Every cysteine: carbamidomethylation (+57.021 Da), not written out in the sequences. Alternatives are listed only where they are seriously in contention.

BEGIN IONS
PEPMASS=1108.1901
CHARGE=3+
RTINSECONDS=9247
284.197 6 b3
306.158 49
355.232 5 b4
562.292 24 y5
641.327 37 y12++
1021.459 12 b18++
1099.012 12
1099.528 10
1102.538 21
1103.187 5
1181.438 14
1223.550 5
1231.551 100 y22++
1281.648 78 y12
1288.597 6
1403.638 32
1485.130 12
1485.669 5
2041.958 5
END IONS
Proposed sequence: GLLAYTELPHASCDFNHDPHSAIVDASQTR - 0.60 or another sequence or form - 0.40
Precursor neutral mass: 3321.548 Da

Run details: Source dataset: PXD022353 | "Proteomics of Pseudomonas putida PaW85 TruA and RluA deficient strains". The sample analysed here came from Pseudomonas putida KT2440. The sample: strain: PaW85 (KT2440 isogenic); material: whole cells; genotype: wild type; medium: M9 glucose + casamino acids; time: mid-log phase. Proteins were subjected to digestion with trypsin. Acquisition was done on LTQ Orbitrap XL.